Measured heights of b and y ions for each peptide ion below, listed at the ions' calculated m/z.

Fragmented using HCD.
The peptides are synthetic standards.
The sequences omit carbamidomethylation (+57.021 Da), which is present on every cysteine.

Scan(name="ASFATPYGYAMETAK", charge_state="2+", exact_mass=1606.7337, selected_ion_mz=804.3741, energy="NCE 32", msms={147.113: (3, "y1"), 159.076: (3, "b2"), 218.150: (3, "y2"), 306.145: (20, "b3"), 319.198: (7, "y3"), 377.182: (13, "b4"), 407.194: (4, "y7^2+"), 448.240: (7, "y4"), 478.230: (9, "b5"), 517.237: (1, "y9^2+"), 565.763: (14, "y10^2+"), 579.281: (11, "y5"), 616.287: (6, "y11^2+"), 650.318: (12, "y6"), 795.367: (6, "b8"), 813.381: (7, "y7"), 870.403: (22, "y8"), 1033.466: (13, "y9"), 1130.519: (100, "y10"), 1231.566: (16, "y11"), 1302.604: (6, "y12"), 1449.672: (1, "y13")})

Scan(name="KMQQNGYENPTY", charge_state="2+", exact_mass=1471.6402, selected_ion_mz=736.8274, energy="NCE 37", msms={182.081: (44, "y1"), 260.143: (19, "b2"), 283.129: (96, "y2"), 344.166: (16, "b6^2+"), 380.182: (100, "y3"), 388.201: (30, "b3"), 494.225: (5, "y4"), 516.260: (15, "b4"), 630.303: (20, "b5"), 687.324: (45, "b6"), 850.388: (40, "b7"), 979.430: (58, "b8"), 1093.473: (100, "b9")})

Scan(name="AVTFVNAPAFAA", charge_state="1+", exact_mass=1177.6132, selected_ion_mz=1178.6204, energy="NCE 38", msms={161.092: (10, "y2"), 171.113: (60, "b2"), 272.160: (100, "b3"), 308.160: (24, "y3"), 419.229: (32, "b4"), 476.250: (27, "y5"), 518.297: (7, "b5"), 632.340: (7, "b6"), 703.377: (10, "b7")})

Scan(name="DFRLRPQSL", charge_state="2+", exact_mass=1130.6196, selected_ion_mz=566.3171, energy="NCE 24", msms={132.102: (1, "y1"), 219.134: (1, "y2"), 419.204: (1, "b3"), 435.269: (1, "y7^2+"), 444.245: (3, "y4"), 457.254: (1, "b7^2+"), 500.770: (1, "b8^2+"), 508.804: (100, "y8^2+"), 688.389: (2, "b5"), 713.430: (1, "y6")})

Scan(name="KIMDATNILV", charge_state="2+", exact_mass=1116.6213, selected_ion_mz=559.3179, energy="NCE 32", msms={118.086: (12, "y1"), 231.170: (33, "y2"), 242.186: (3, "b2"), 330.673: (2, "b6^2+"), 373.227: (4, "b3"), 387.694: (3, "b7^2+"), 444.236: (4, "b8^2+"), 488.254: (6, "b4"), 559.291: (7, "b5"), 559.345: (15, "y5"), 660.339: (11, "b6"), 774.381: (100, "b7"), 887.466: (85, "b8"), 1000.550: (9, "b9")})

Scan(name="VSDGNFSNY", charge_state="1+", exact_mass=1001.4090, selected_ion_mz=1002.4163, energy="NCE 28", msms={296.124: (31, "y2"), 383.156: (19, "y3"), 473.199: (61, "b5"), 530.225: (29, "y4"), 620.267: (100, "b6"), 644.267: (19, "y5"), 707.299: (29, "b7"), 816.316: (11, "y7"), 821.342: (35, "b8"), 903.348: (10, "y8")})

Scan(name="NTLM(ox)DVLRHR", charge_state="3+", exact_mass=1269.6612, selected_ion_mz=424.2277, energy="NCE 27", msms={175.119: (23, "y1"), 216.098: (16, "b2"), 234.643: (1, "y3^2+"), 291.185: (2, "y4^2+"), 340.719: (33, "y5^2+"), 398.233: (27, "y6^2+"), 471.751: (87, "y7^2+"), 480.253: (1, "b8^2+"), 528.293: (100, "y8^2+"), 548.782: (1, "b9^2+"), 578.816: (31, "y9^2+"), 795.458: (1, "y6")})

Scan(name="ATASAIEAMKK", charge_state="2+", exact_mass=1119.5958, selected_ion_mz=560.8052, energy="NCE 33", msms={147.113: (100, "y1"), 173.092: (61, "b2"), 275.208: (29, "y2"), 439.244: (18, "y8^2+"), 477.285: (33, "y4"), 525.287: (22, "y10^2+"), 606.328: (53, "y5"), 719.412: (51, "y6"), 790.449: (48, "y7"), 877.481: (100, "y8"), 948.518: (96, "y9")})

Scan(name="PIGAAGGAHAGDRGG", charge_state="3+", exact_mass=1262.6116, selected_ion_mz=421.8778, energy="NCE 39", msms={211.144: (10, "b2"), 268.166: (10, "b3"), 289.162: (38, "y3"), 335.157: (59, "y7^2+"), 339.203: (3, "b4"), 370.675: (7, "y8^2+"), 399.186: (9, "y9^2+"), 404.189: (4, "y4"), 410.240: (1, "b5"), 427.697: (22, "y10^2+"), 461.210: (54, "y5"), 463.215: (23, "y11^2+"), 498.734: (6, "y12^2+"), 524.283: (1, "b7"), 527.245: (8, "y13^2+"), 532.247: (100, "y6"), 595.320: (1, "b8"), 669.306: (33, "y7"), 740.343: (8, "y8"), 797.365: (12, "y9"), 854.386: (27, "y10"), 925.423: (13, "y11"), 996.461: (2, "y12"), 1053.482: (6, "y13")})

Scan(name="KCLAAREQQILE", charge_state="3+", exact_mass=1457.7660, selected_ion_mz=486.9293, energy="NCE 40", msms={148.060: (100, "y1"), 237.131: (2, "b4^2+"), 261.145: (29, "y2"), 289.133: (14, "b2"), 350.700: (2, "b6^2+"), 402.217: (9, "b3"), 415.221: (8, "b7^2+"), 479.250: (39, "b8^2+"), 529.285: (22, "y9^2+"), 543.280: (61, "b9^2+"), 544.291: (12, "b5"), 585.828: (18, "y10^2+"), 599.822: (6, "b10^2+"), 1057.564: (9, "y9"), 1085.552: (13, "b9"), 1170.648: (3, "y10")})

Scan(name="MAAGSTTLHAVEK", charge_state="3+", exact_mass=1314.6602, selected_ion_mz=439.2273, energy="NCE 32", msms={147.113: (71, "y1"), 203.085: (92, "b2"), 274.122: (16, "b3"), 276.155: (41, "y2"), 292.164: (16, "y5^2+"), 348.706: (8, "y6^2+"), 375.224: (26, "y3"), 399.229: (13, "y7^2+"), 446.261: (67, "y4"), 449.753: (29, "y8^2+"), 493.269: (30, "y9^2+"), 521.780: (56, "y10^2+"), 557.299: (41, "y11^2+"), 583.320: (100, "y5"), 592.817: (10, "y12^2+"), 696.404: (54, "y6"), 797.452: (61, "y7"), 898.499: (37, "y8"), 985.531: (17, "y9"), 1042.553: (38, "y10")})

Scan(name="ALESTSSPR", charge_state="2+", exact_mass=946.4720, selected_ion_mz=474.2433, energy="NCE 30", msms={175.119: (16, "y1"), 185.128: (52, "b2"), 272.172: (16, "y2"), 314.171: (4, "b3"), 359.204: (17, "y3"), 446.236: (35, "y4"), 547.283: (25, "y5"), 634.315: (86, "y6"), 763.358: (100, "y7")})

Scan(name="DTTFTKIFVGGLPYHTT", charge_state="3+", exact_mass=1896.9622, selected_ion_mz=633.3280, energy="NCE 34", msms={120.066: (7, "y1"), 217.082: (22, "b2"), 221.113: (3, "y2"), 261.121: (2, "y4^2+"), 309.648: (39, "y5^2+"), 318.130: (5, "b3"), 347.674: (1, "b6^2+"), 358.172: (46, "y3"), 366.190: (2, "y6^2+"), 404.216: (1, "b7^2+"), 465.198: (5, "b4"), 477.750: (1, "b8^2+"), 521.235: (9, "y4"), 527.284: (1, "b9^2+"), 555.795: (1, "b10^2+"), 566.246: (10, "b5"), 618.288: (100, "y5"), 666.869: (3, "y12^2+"), 694.341: (6, "b6"), 717.393: (4, "y13^2+"), 731.372: (6, "y6"), 788.394: (8, "y7"), 790.927: (2, "y14^2+"), 807.425: (24, "b7"), 841.451: (4, "y15^2+"), 845.415: (36, "y8"), 944.484: (8, "y9"), 954.493: (15, "b8"), 1053.562: (2, "b9"), 1091.552: (7, "y10"), 1167.604: (6, "b11"), 1204.636: (2, "y11")})

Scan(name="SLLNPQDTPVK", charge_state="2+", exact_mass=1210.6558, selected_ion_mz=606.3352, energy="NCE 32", msms={147.113: (5, "y1"), 201.123: (48, "b2"), 246.181: (1, "y2"), 314.207: (15, "b3"), 343.234: (16, "y3"), 392.714: (30, "y7^2+"), 428.250: (4, "b4"), 444.282: (12, "y4"), 449.735: (3, "y8^2+"), 525.303: (1, "b5"), 559.309: (5, "y5"), 687.367: (5, "y6"), 784.420: (100, "y7"), 898.463: (44, "y8"), 1011.547: (26, "y9")})